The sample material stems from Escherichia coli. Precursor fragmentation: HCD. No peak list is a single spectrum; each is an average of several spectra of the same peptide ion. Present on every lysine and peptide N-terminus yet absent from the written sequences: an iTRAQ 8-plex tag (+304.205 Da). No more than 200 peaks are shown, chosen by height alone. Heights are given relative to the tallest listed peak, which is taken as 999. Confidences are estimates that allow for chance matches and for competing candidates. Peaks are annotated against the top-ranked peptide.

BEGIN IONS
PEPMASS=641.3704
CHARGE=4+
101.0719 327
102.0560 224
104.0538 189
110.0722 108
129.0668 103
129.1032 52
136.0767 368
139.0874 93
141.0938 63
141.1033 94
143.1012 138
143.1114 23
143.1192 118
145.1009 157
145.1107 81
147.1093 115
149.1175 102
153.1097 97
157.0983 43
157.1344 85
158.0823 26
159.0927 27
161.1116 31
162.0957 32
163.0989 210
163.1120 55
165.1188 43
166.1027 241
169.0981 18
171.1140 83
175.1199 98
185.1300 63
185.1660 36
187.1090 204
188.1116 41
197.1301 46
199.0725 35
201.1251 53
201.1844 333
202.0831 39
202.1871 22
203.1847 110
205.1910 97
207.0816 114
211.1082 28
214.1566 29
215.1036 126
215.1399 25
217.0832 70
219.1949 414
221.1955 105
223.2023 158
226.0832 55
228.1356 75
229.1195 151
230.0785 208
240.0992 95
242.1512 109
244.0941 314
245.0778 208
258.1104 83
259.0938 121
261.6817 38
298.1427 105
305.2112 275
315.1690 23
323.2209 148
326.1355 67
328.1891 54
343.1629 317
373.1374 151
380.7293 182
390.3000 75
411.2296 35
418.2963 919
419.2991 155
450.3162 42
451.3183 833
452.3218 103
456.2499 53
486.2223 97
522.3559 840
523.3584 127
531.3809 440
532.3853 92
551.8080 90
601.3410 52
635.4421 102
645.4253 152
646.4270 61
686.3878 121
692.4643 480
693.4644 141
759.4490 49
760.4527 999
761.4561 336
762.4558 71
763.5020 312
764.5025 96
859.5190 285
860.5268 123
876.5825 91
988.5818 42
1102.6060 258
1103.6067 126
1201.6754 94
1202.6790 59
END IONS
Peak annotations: 451.32 is y1 +K | 522.36 is y2 +A | 261.68 is y2++ | 635.44 is y3 +L | 692.46 is y4 +G | 763.50 is y5 +A | 876.58 is y6 +L | 418.30 is b1 +L | 531.38 is b2 +I | 645.43 is b3 +N | 760.45 is b4 +D | 859.52 is b5 +V | 1102.61 is b7 +QD | 1201.68 is b8 +V | 390.30 is a1 | 129.07 is internal-AG | 143.12 is internal-GL-CO | 157.13 is internal-LA-CO | 171.11 is internal-GL | 185.13 is internal-LA | 187.11 is internal-DV-CO | 201.13 is internal-LD-CO | 202.08 is internal-ND-CO | 214.16 is internal-QL-CO | 215.10 is internal-DV | 217.08 is internal-DE-CO | 228.14 is internal-IN | 229.12 is internal-LD | 230.08 is internal-ND | 240.10 is internal-EQ-H2O | 242.15 is internal-QL | 244.09 is internal-QD | 245.08 is internal-DE | 258.11 is internal-EQ | 328.19 is internal-DVL | 343.16 is internal-IND | 373.14 is internal-DEQ | 456.25 is internal-QDVL | 486.22 is internal-LDEQ | 101.07 is imm(Q) | 102.06 is imm(E) | 305.21 is tag ion | 188.11 is internal-DV-CO isotope | 419.30 is b1 isotope | 452.32 is y1 isotope | 523.36 is y2 isotope | 532.39 is b2 isotope | 646.43 is b3 isotope | 693.46 is y4 isotope | 761.46 is b4 isotope | 762.46 is b4 2nd isotope | 764.50 is y5 isotope | 860.53 is b5 isotope | 1103.61 is b7 isotope | 1202.68 is b8 isotope
Best hit: LINDVQDVLDEQLAGLAK (firm)
PTMs: only the fixed ones
Molecular formula: C99[13C]14H192N28[15N]2O36
Cleavages seen: 13 of 17
Source protein: PEP-dependent dihydroxyacetone kinase, dihydroxyacetone-binding subunit DhaK (dhaK, P76015)
Protein positions: 4-21